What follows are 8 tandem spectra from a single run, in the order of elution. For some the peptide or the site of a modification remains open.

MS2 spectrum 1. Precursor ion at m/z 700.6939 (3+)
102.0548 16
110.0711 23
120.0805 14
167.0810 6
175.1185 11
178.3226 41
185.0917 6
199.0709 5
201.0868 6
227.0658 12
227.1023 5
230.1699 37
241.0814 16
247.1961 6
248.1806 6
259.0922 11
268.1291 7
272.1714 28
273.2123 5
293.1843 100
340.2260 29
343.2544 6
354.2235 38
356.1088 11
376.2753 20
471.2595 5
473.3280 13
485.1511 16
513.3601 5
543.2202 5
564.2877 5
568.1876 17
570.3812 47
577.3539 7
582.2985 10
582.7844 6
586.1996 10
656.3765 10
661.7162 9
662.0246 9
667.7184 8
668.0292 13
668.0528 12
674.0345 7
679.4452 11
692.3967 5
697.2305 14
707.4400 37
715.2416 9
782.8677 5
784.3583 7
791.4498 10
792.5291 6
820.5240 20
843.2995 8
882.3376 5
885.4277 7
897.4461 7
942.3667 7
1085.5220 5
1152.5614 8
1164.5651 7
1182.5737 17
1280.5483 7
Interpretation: (tmt)-LLGGHLPSTLSDGPSS(ph)PR (prob. 0.75) / (tmt)-LLGGHLPSTLSDGPS(ph)SPR (prob. 0.20)
Matched peaks (top candidate): 570.3812 [b4], 354.2235 [b5^2], 707.4400 [b5], 230.1699 [cleaved tag], 272.1714 [y2], 110.0711 [H immonium], 820.5240 [b6], 1182.5737 [y12-H3PO4], 668.0292 [p-H3PO4^3], 679.4452 [a5], 175.1185 [y1], 582.2985 [y6-H3PO4], 1280.5483 [y12], 897.4461 [y9-H3PO4], 784.3583 [y8-H3PO4], 343.2544 [b1], 792.5291 [a6], 513.3601 [b3], 882.3376 [y8], 1085.5220 [y11-H3PO4]

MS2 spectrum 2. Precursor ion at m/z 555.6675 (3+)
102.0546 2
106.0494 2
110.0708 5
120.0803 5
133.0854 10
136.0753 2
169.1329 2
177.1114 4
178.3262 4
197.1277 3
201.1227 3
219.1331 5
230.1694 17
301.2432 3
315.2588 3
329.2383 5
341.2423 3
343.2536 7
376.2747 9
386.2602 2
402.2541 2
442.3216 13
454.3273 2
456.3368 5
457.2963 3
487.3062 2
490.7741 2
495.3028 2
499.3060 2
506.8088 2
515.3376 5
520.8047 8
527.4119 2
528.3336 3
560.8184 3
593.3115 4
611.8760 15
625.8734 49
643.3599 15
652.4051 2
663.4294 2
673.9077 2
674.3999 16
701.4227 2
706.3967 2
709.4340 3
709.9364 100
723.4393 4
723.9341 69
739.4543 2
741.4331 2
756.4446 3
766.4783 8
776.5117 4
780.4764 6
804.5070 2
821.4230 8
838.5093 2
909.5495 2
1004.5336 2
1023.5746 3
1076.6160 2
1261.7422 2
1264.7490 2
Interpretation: (tmt)-INADIAGRPLPVIS (prob. 0.99)
PTMs: a TMT 6/10/11-plex tag on the N-terminus
Theoretical neutral mass: 1663.9824 Da
Specificity: one end was not made by the enzyme
Stretches of unproven order: G7-R8, P9-L10
Matched peaks: 723.9341 [b12^2], 625.8734 [b10^2], 230.1694 [cleaved tag], 674.3999 [b11^2], 643.3599 [b4], 520.8047 [b8^2], 343.2536 [b1], 780.4764 [b13^2], 219.1331 [y2], 756.4446 [b5], 528.3336 [b3], 560.8184 [b9-NH3^2], 197.1277 [PV internal], 457.2963 [b2], 315.2588 [a1], 1023.5746 [b8-NH3], 201.1227 [y2-H2O], 106.0494 [y1], 169.1329 [PV-CO internal], 909.5495 [y9], 838.5093 [y8]

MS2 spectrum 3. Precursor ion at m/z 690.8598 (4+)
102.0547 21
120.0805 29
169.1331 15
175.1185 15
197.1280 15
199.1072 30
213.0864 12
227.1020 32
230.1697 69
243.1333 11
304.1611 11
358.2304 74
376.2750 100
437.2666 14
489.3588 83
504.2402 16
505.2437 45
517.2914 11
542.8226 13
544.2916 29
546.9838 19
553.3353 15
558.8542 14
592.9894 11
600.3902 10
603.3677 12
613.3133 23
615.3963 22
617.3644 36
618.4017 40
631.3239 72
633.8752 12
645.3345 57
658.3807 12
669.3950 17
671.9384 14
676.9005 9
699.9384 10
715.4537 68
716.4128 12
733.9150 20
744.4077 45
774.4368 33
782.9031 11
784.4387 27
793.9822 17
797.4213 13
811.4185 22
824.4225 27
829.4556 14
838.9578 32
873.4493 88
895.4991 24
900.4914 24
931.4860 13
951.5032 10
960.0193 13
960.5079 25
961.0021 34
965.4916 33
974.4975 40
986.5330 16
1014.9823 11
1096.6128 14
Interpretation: (tmt)-QGESIQ(deam)LEC(mmts)K(tmt)IS(ph)GSPEIK(tmt) (prob. 0.90)
PTMs: a TMT 6/10/11-plex tag on the N-terminus, deamidation on Q6, methylthio (MMTS) blocking on C9, a TMT 6/10/11-plex tag on K10, phosphorylation on S12 and a TMT 6/10/11-plex tag on K18
Theoretical neutral mass: 2759.4095 Da
Stretches of unproven order: G2-E3, E8-K10, I11-S14
Matched peaks: 376.2750 [y1], 873.4493 [b6], 489.3588 [y2], 358.2304 [b1], 631.3239 [b4], 230.1697 [cleaved tag], 715.4537 [y4], 505.2437 [y7-NH3^2], 744.4077 [b5], 618.4017 [y3], 974.4975 [b14-H3PO4^2], 774.4368 [y10-H3PO4^2], 227.1020 [PE internal], 838.9578 [y11-H3PO4^2], 199.1072 [PE-CO internal], 544.2916 [b3], 895.4991 [y12-H3PO4^2], 613.3133 [b4-H2O], 811.4185 [b10^2], 102.0547 [E immonium], 986.5330 [b7], 960.0193 [y13-H3PO4^2], 716.4128 [a5], 1014.9823 [b14-NH3^2], 243.1333 [IQ(deam) internal], 699.9384 [y9-H3PO4^2], 600.3902 [y3-H2O]

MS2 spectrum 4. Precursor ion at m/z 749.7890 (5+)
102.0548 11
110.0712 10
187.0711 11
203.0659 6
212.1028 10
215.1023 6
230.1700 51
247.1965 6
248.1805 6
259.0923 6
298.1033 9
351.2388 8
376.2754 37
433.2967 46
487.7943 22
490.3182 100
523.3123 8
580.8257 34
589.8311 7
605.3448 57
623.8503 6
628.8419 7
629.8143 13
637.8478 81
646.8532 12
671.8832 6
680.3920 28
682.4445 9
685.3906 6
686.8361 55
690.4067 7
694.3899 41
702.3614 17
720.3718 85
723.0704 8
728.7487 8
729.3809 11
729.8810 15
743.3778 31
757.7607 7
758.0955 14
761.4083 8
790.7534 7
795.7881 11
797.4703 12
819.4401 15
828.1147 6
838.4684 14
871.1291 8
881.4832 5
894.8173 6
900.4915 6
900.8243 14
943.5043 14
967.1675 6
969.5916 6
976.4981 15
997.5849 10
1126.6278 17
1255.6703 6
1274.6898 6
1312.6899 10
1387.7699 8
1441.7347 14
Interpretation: (tmt)-NK(tmt)FGS(ph)ADNIPNLK(tmt)DSLEEGQVDDGGK(tmt) via the M+1 peak (prob. 0.70) / (tmt)-NK(tmt)FGS(ph)ADNIPN(deam)LK(tmt)DSLEEGQVDDGGK(tmt) (prob. 0.25) / (tmt)-NK(tmt)FGS(ph)ADNIPNLK(tmt)DSLEEGQ(deam)VDDGGK(tmt) (prob. 0.05)
Matched peaks (top candidate): 490.3182 [y3], 720.3718 [y5], 637.8478 [b8-H3PO4^2], 605.3448 [y4], 686.8361 [b8^2], 230.1700 [cleaved tag], 433.2967 [y2], 694.3899 [b9-H3PO4^2], 376.2754 [y1], 580.8257 [b7-H3PO4^2], 743.3778 [b9^2], 487.7943 [b5-H3PO4^2], 702.3614 [y5-H2O], 819.4401 [y6], 629.8143 [b7^2], 797.4703 [PNLK(tmt)D internal], 187.0711 [AD internal], 102.0548 [E immonium], 212.1028 [PN internal], 682.4445 [PNLK(tmt) internal], 871.1291 [b17^3], 723.0704 [b13^3], 761.4083 [b14^3], 351.2388 [b2^2], 523.3123 [b6-H3PO4^2], 1387.7699 [b9-H3PO4], 1274.6898 [b8-H3PO4], 215.1023 [VD internal], 828.1147 [b16^3], 203.0659 [DS internal], 259.0923 [EE internal]

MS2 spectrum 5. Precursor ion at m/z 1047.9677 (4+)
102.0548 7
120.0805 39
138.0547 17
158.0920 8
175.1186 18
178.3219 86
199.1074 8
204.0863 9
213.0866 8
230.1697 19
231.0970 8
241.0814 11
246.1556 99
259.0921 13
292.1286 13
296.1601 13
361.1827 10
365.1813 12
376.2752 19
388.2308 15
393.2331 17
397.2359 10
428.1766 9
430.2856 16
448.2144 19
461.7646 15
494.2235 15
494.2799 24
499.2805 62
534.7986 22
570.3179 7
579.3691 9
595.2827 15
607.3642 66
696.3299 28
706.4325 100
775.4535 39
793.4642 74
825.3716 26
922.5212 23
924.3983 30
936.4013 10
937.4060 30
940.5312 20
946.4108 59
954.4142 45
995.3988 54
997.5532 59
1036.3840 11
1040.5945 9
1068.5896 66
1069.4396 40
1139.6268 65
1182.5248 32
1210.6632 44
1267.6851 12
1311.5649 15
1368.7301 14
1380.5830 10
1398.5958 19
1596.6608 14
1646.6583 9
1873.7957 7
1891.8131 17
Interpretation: (tmt)-YTLVSFGAAAGTGTEEEDGIPPTS(ph)ESELDEETFSDAR via the M+1 peak (prob. 0.75) / (tmt)-YTLVSFGAAAGTGTEEEDGIPPTSES(ph)ELDEETFSDAR via the M+1 peak (prob. 0.15)
Matched peaks (top candidate): 706.4325 [b4], 246.1556 [y2], 793.4642 [b5], 607.3642 [b3], 1068.5896 [b8], 1139.6268 [b9], 997.5532 [b7], 946.4108 [y17-H3PO4^2], 995.3988 [y17^2], 954.4142 [y8], 1210.6632 [b10], 1069.4396 [y9], 120.0805 [F immonium], 775.4535 [b5-H2O], 1182.5248 [y10], 937.4060 [y8-H2O iso1], 924.3983 [y35^4], 696.3299 [y6], 825.3716 [y7], 494.2799 [b2], 922.5212 [b6-H2O], 940.5312 [b6], 448.2144 [y4], 1398.5958 [y12], 230.1697 [cleaved tag], 175.1186 [y1], 1891.8131 [y17-H3PO4], 393.2331 [b1], 1311.5649 [y11], 595.2827 [y5], 1368.7301 [b12], 1596.6608 [y14-H3PO4], 259.0921 [EE internal], 296.1601 [PPT internal], 292.1286 [SFG internal], 1267.6851 [b11], 241.0814 [EE-H2O internal], 361.1827 [y3], 936.4013 [y8-H2O], 1380.5830 [y12-H2O], 1040.5945 [a8], 579.3691 [a3], 231.0970 [TE internal], 213.0866 [TE-H2O internal], 199.1074 [PT internal], 158.0920 [y1-NH3], 102.0548 [E immonium]

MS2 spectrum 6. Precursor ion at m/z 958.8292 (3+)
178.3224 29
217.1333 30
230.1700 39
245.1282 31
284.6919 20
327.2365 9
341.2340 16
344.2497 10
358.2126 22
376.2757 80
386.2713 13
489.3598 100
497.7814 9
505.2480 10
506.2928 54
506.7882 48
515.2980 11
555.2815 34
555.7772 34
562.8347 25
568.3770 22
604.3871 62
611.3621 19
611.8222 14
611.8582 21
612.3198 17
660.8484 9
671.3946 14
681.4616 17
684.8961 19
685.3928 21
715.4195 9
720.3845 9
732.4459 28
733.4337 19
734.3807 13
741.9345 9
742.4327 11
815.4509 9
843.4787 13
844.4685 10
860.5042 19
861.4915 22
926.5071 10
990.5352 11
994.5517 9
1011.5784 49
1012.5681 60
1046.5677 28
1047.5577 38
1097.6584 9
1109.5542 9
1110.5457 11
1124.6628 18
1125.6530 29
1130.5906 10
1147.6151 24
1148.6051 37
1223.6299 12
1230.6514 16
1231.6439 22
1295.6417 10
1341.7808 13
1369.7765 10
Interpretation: (tmt)-RLS(ph)LSQDLPFLM(ox)TGEQQDLK(tmt) via the M+1 peak (prob. 0.90)
PTMs: a TMT 6/10/11-plex tag on the N-terminus, phosphorylation on S3, oxidation on M12 and a TMT 6/10/11-plex tag on K20
Theoretical neutral mass: 2872.4811 Da
Stretches of unproven order: L2-D7, P9-M12, G14-E15
Matched peaks: 489.3598 [y2], 376.2757 [y1], 604.3871 [y3], 506.2928 [b7-H3PO4^2], 1011.5784 [b7-H3PO4], 230.1700 [cleaved tag], 555.2815 [b7^2], 245.1282 [PF internal], 217.1333 [PF-CO internal], 1046.5677 [y7], 732.4459 [y4], 562.8347 [b8-H3PO4^2], 1147.6151 [y8], 358.2126 [y4-NH3^2], 1231.6439 [y9-CH4SO iso1], 568.3770 [b3-H3PO4], 611.8582 [b9-H3PO4^2 iso1], 685.3928 [b10-H3PO4^2 iso1], 284.6919 [b3-H3PO4^2], 860.5042 [y5], 684.8961 [b10-H3PO4^2], 611.3621 [b9-H3PO4^2], 1124.6628 [b8-H3PO4], 612.3198 [b8^2 iso1], 681.4616 [b4-H3PO4], 341.2340 [b4-H3PO4^2], 1230.6514 [y9-CH4SO], 611.8222 [b8^2], 843.4787 [y5-NH3], 386.2713 [b1], 505.2480 [PFLM(ox) internal], 1130.5906 [y8-NH3], 715.4195 [y4-NH3], 1109.5542 [b7]

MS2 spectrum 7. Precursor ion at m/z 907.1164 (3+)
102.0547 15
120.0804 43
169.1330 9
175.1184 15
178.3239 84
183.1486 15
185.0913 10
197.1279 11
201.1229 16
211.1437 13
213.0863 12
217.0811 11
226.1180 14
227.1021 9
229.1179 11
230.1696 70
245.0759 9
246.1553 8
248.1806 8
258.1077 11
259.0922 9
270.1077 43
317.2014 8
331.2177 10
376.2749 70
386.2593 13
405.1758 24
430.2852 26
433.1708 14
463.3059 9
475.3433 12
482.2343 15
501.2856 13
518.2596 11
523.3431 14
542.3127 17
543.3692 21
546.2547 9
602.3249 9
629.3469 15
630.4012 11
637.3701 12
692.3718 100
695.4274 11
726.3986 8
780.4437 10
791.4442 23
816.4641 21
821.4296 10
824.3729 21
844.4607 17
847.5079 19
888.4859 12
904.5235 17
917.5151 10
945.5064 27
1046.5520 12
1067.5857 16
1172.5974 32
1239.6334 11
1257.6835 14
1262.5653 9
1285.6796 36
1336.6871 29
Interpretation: (tmt)-SLLSGEETGS(ph)LPGN(deam)YLVPIYSGR (prob. 0.90)
PTMs: a TMT 6/10/11-plex tag on the N-terminus, phosphorylation on S10 and deamidation on N14
Theoretical neutral mass: 2718.3356 Da
Stretches of unproven order: G5-E6, G9-L11, G13-N14, P18-I19, Y20-G22
Matched peaks: 692.3718 [y6], 230.1696 [cleaved tag], 270.1077 [PGN(deam) internal], 1285.6796 [b11-H3PO4], 1172.5974 [b10-H3PO4], 1336.6871 [y12], 945.5064 [b7], 430.2852 [b2], 791.4442 [y7], 816.4641 [b6], 543.3692 [b3], 904.5235 [y8], 1067.5857 [y9], 175.1184 [y1], 102.0547 [E immonium], 482.2343 [y4], 433.1708 [PGN(deam)Y internal], 1046.5520 [b8], 630.4012 [b4], 518.2596 [PIYSG internal], 1239.6334 [y11], 917.5151 [a7], 546.2547 [PGN(deam)YL internal], 317.2014 [b1]

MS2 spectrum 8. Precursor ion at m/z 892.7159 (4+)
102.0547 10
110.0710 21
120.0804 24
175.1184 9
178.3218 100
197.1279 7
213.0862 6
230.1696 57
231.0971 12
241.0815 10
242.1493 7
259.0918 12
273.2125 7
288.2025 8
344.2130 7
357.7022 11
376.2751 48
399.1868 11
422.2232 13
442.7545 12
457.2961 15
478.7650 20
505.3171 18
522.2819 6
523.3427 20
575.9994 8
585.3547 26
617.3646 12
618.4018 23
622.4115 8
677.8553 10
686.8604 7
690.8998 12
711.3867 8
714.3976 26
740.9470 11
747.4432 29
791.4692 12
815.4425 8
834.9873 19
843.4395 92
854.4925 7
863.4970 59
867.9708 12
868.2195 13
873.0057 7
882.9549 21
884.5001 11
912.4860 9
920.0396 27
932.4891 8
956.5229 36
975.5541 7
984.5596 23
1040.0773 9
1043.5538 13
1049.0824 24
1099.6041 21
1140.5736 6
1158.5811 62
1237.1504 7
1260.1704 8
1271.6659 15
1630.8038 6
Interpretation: (tmt)-NLQEEISDLTEQ(deam)LGSTGK(tmt)S(ph)IHELEK(tmt) via the M+1 peak (prob. 0.90)
PTMs: a TMT 6/10/11-plex tag on the N-terminus, deamidation on Q12, a TMT 6/10/11-plex tag on K18, phosphorylation on S19 and a TMT 6/10/11-plex tag on K25
Theoretical neutral mass: 3565.8373 Da
Stretches of unproven order: T10-Q12, G14-I20
Matched peaks: 843.4395 [b5], 1158.5811 [b8], 863.4970 [y12-H3PO4^2], 230.1696 [cleaved tag], 376.2751 [y1], 956.5229 [b6], 747.4432 [y4], 920.0396 [y13-H3PO4^2], 714.3976 [b4], 585.3547 [b3], 1049.0824 [y15-H3PO4^2], 618.4018 [y3], 984.5596 [y14-H3PO4^2], 1099.6041 [y16-H3PO4^2], 110.0710 [H immonium], 834.9873 [y11-H3PO4^2], 505.3171 [y2], 457.2961 [b2], 1271.6659 [b9], 1043.5538 [b7], 868.2195 [p-H3PO4^4 iso1], 259.0918 [EE internal], 867.9708 [p-H3PO4^4], 791.4692 [y10-H3PO4^2], 231.0971 [TE internal], 442.7545 [y5^2], 740.9470 [y9-H3PO4^2], 884.5001 [y5], 241.0815 [EE-H2O internal], 102.0547 [E immonium], 912.4860 [y12^2], 815.4425 [a5], 344.2130 [b1], 242.1493 [LQ internal], 1140.5736 [b8-H2O], 213.0862 [TE-H2O internal], 1630.8038 [b12]

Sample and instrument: Sample species: Mus musculus. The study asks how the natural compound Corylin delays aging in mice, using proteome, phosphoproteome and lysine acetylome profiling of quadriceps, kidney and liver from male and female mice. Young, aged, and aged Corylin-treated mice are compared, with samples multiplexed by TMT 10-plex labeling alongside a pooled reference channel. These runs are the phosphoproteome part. Recorded for this sample: strain: C57BL/6J; material: quadriceps muscle; extract: TiO2 phosphopeptide enrichment (acetyl-lysine flow-through); sex: female; mixed groups: young, aged, aged + Corylin, pooled reference. Digestion protease: trypsin. Measured on Orbitrap Fusion Lumos.